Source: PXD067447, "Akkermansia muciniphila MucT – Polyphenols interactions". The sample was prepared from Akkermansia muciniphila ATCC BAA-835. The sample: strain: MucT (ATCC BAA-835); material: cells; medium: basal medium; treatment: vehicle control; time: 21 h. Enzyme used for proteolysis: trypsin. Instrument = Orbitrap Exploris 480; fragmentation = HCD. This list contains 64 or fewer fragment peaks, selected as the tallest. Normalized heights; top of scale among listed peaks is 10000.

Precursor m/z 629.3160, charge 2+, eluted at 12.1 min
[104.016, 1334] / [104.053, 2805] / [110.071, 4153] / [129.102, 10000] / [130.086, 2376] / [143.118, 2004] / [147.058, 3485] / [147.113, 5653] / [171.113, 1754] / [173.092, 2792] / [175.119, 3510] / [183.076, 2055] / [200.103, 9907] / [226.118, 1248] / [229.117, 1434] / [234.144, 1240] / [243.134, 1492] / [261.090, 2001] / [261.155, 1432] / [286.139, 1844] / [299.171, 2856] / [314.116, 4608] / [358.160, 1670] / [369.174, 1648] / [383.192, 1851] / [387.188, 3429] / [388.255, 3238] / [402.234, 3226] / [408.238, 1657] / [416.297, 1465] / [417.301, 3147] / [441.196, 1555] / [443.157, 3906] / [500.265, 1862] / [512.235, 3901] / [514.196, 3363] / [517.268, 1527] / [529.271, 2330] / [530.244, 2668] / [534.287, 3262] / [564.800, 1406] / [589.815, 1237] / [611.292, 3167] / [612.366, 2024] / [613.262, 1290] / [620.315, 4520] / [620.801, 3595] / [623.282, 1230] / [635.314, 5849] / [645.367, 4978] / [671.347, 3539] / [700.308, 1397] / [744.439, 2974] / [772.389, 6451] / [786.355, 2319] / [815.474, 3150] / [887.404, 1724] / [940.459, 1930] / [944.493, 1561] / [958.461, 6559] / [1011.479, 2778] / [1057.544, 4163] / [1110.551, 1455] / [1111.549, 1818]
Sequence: [Gln->pyro-Glu]-QAMEAVKQQNK
Assignment confidence: 99%
Also possible: none
PTMs: cyclisation to pyroglutamate on the N-terminus; Molecular formula: C52H88N16O18S; Theoretical neutral mass: 1256.6183 Da; Precursor mass error: -0.7 ppm; Cleavages seen: 8 of 10; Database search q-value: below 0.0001; Source protein: Glycosyl hydrolase family 98 putative carbohydrate-binding module domain-containing protein (Amuc_0026, B2UL84)
Fragment annotation:
ion	m/z
imm. M	104.053
y1-H2O+	129.102
y1-NH3+	130.086
y1+	147.113
b2+	183.076
y2+	261.155
b3+	314.116
y7++	408.238
b4+	443.157
b5+	514.196
y4+	517.268
y9-H2O++	529.271
y10-H2O++	564.800
b6+	613.262
prec-H2O++	620.315
prec-NH3++	620.801
y5+	645.367
y6+	744.439
y7+	815.474
y9-H2O+	1057.544
Probable second peptide in the scan: AQVWTHGGVSSK, 2+, precursor 628.82. Ions: b2+ 200.103, y2+ 234.144, b3+ 299.171, y6+ 534.287, y7+ 671.347, y8+ 772.389